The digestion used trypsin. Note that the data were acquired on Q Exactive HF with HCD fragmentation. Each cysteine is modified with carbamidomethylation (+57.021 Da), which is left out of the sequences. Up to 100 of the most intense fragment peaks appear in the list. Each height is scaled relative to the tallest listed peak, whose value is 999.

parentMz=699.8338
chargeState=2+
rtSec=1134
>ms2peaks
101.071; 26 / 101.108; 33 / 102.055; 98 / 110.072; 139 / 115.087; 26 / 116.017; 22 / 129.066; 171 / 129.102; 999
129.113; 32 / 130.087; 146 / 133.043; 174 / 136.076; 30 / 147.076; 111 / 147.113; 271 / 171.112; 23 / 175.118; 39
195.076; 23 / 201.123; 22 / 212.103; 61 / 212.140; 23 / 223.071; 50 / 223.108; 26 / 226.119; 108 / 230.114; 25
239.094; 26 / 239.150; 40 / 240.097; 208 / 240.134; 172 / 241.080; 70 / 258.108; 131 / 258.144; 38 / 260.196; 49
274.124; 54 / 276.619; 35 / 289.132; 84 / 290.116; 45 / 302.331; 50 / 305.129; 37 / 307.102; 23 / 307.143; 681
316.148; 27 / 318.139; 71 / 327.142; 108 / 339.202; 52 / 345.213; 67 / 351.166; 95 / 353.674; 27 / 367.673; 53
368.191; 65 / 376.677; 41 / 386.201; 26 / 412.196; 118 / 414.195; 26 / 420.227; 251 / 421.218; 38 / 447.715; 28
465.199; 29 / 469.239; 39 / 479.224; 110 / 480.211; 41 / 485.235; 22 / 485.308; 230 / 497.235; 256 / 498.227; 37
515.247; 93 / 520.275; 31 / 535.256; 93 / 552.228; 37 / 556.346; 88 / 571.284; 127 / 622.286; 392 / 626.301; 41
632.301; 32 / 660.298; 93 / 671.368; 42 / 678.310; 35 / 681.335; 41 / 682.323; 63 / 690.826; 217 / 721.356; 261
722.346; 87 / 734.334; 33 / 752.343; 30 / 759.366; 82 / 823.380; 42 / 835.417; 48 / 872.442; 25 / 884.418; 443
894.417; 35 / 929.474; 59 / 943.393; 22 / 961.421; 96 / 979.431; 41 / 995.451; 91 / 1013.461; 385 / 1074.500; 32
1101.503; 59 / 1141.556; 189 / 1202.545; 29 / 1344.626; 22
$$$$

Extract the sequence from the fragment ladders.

Converting the precursor at m/z 699.8338 (2+) to neutral mass gives 1397.653 Da.

In the y series, reading runs from the C-terminus and begins at water plus a proton (19.018):
y1 147.113: +128.095 = K
y2 307.143: +160.030 = C(+57.02)
y3 420.227: +113.084 = L/I
y4 535.256: +115.029 = D
y5 622.286: +87.030 = S
y6 721.356: +99.070 = V
y7 884.418: +163.062 = Y
y8 1013.461: +129.043 = E
y9 1141.556: +128.095 = K
Last y ion to MH+: 257.10 = a gap, perhaps A + W, or E + Q

Take a proton (1.007) as the start and read the b series from the N-terminus:
b2 258.108: +257.101 = a gap, perhaps A + W, or C(+57.02) + P, or E + Q
b3 386.201: +128.093 = K
b4 515.247: +129.046 = E
b5 678.310: +163.063 = Y
b 979.431: +301.121 = a gap, perhaps D + W
End of the b ladder to MH+ - H2O: 401.22 = a gap that this step does not resolve

These steps get as far as [257.101]KEYVSDLCK, leaving the gaps open. L stands for leucine or isoleucine, which have the same mass.

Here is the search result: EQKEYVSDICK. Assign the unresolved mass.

EQ weighs 257.101, for the gap of 257.101.
Its calculated mass is 1397.650 Da, and the precursor gives 1397.653.

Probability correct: 0.99
Annotated peaks: [(147.113, "y(1)"), (307.143, "y(2)"), (420.227, "y(3)"), (535.256, "y(4)"), (622.286, "y(5)"), (721.356, "y(6)"), (884.418, "y(7)"), (1013.461, "y(8)"), (1141.556, "y(9)"), (571.284, "y(9)²⁺"), (258.108, "b(2)"), (386.201, "b(3)"), (515.247, "b(4)"), (678.310, "b(5)"), (979.431, "b(8)"), (129.102, "y(1)-H2O"), (130.087, "y(1)-NH3"), (289.132, "y(2)-H2O"), (290.116, "y(2)-NH3"), (995.451, "y(8)-H2O"), (626.301, "y(10)-H2O²⁺"), (240.097, "b(2)-H2O"), (241.080, "b(2)-NH3"), (368.191, "b(3)-H2O"), (497.235, "b(4)-H2O"), (660.298, "b(5)-H2O"), (759.366, "b(6)-H2O"), (961.421, "b(8)-H2O"), (102.055, "a(1)"), (230.114, "a(2)"), (690.826, "precursor-H2O²⁺"), (240.134, "internal KE-H2O"), (258.144, "internal KE"), (274.124, "internal IC"), (316.148, "internal SDI"), (465.199, "internal YVSD"), (520.275, "internal KEYV"), (101.071, "imm. Q"), (101.108, "imm. K"), (133.043, "imm. C(cam)"), (136.076, "imm. Y")]
Apparently also in the isolation window: HYNHTVAATGDGSNDAPQLK [z=3] - y(2) 260.196, y(4) 485.308, b(4) 552.228, y(5) 556.346, y(6) 671.368, b(6) 752.343, b(7) 823.380, y(8) 872.442, b(8) 894.417, y(9) 929.474